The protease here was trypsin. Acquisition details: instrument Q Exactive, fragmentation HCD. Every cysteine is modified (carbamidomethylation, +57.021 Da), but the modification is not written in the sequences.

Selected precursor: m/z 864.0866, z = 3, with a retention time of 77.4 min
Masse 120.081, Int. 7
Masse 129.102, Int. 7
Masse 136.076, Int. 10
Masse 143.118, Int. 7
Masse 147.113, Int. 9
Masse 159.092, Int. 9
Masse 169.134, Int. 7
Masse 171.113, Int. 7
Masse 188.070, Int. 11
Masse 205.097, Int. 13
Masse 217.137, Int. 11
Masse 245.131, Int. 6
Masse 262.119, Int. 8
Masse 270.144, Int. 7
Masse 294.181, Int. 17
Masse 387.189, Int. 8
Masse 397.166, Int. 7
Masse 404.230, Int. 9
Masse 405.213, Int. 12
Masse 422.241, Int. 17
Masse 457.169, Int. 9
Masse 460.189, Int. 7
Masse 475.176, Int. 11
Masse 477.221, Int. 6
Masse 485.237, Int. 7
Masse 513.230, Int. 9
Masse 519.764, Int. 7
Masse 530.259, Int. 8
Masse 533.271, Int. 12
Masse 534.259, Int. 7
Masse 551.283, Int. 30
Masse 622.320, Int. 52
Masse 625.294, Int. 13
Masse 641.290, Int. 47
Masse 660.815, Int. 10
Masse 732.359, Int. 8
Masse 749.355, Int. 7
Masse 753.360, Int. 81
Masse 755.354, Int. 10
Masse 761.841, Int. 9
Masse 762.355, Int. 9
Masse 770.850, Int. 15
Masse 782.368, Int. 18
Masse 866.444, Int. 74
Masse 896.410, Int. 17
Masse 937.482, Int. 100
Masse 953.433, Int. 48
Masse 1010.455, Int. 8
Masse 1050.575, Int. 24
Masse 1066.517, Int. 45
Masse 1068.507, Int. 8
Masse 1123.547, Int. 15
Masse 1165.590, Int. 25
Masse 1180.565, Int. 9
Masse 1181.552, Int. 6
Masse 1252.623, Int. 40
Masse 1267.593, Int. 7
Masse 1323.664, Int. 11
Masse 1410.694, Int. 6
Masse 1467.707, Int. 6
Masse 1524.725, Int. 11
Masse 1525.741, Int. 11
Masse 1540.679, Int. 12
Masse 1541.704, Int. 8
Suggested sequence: IMMHQPSAGIGGSASDIAIMAEQFK [high, 99%]
Formula: C111H180N30O35S3; Calculated mass: 2589.2390 Da; Mass error: -0.4 ppm; Intensity explained: 83%; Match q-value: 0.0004; Measured neutral mass: 2589.238 Da
Matched peaks:
120.08	F immonium
129.10	y1-H2O
143.12	internal GI-CO
147.11	y1
171.11	internal GI
217.14	a2
245.13	b2
294.18	y2
387.19	internal ASDI
397.17	internal MHQ
404.23	y3-H2O
405.21	y3-NH3
422.24	y3
460.19	internal MAEQ
477.22	b9++
485.24	a4
513.23	b4
533.27	y4-H2O
534.26	y4-NH3
551.28	y4
622.32	y5
625.29	b13-H2O++
641.29	b5
660.82	b14-H2O++
753.36	y6
761.84	b16-H2O++
770.85	b16++
866.44	y7
896.41	b8
937.48	y8
953.43	b9
1050.58	y9
1066.52	b10
1123.55	b11
1165.59	y10
1180.57	b12
1252.62	y11
1267.59	b13
1323.66	y12
1410.69	y13
1467.71	y14
1524.73	y15
1525.74	y15 13C
1540.68	b16